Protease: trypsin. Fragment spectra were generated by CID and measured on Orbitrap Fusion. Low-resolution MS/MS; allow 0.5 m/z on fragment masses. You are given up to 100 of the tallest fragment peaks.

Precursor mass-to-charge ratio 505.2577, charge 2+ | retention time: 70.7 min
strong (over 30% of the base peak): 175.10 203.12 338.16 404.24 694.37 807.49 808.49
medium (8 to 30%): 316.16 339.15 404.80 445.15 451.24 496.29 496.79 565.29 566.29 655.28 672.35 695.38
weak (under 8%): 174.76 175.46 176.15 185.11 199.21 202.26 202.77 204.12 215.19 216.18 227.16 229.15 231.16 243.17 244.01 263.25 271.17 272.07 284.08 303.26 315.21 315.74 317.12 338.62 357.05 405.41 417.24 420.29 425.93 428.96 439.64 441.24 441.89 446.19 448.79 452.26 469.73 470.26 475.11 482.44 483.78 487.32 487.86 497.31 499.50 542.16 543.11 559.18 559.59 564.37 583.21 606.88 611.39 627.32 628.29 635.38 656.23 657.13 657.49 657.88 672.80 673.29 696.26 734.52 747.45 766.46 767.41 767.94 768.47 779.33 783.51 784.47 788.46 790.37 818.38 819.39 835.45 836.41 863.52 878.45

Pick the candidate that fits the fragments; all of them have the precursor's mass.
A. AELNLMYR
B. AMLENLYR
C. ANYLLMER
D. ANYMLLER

Answer: B

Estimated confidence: confident
Annotation: 175.10 [y1 or a2], 203.12 [b2], 316.16 [b3], 338.16 [y2], 404.24 [y6^2+], 417.24 [a4], 445.15 [b4], 446.19 [b4 iso1], 451.24 [y3], 452.26 [y3 iso1], 469.73 [y7^2+], 496.29 [precursor-H2O^2+], 542.16 [b5-NH3], 543.11 [b5-NH3 iso1], 559.18 [b5], 565.29 [y4], 566.29 [y4 iso1], 655.28 [b6-NH3], 656.23 [b6-NH3 iso1], 672.35 [b6], 694.37 [y5], 695.38 [y5 iso1], 807.49 [y6], 808.49 [y6 iso1], 818.38 [b7-NH3], 819.39 [b7-NH3 iso1], 835.45 [b7], 836.41 [b7 iso1]